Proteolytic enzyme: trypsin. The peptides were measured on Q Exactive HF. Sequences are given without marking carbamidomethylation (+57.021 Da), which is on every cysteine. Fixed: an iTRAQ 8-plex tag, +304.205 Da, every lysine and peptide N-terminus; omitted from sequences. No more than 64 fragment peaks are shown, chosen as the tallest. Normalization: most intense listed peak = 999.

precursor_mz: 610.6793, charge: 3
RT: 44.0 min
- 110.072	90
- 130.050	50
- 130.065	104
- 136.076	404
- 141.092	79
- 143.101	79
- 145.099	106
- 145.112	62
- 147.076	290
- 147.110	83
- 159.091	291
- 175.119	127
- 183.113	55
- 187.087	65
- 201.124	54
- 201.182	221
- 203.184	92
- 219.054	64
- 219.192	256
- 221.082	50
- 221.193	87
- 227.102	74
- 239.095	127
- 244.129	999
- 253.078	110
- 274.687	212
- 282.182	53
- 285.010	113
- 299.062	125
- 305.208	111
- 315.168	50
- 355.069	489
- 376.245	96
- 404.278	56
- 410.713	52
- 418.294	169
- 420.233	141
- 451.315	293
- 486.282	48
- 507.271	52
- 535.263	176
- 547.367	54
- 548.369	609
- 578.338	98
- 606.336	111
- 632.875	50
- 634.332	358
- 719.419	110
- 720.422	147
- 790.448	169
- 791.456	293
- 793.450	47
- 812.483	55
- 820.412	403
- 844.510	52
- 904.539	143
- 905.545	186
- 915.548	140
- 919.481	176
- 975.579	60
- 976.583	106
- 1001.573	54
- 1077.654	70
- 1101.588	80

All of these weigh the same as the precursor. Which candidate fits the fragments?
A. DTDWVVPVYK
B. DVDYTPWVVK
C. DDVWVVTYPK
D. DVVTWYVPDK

Answer: C

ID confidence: very strong
Fragment assignments: 136.08: immonium Y, 159.09: immonium W, 274.69: y2++, 305.21: tag ion, 420.23: b1, 451.32: y1, 507.27: a2, 535.26: b2, 548.37: y2, 606.34: a3, 634.33: b3, 812.48: y4, 820.41: b4, 919.48: b5, 1101.59: b7-H2O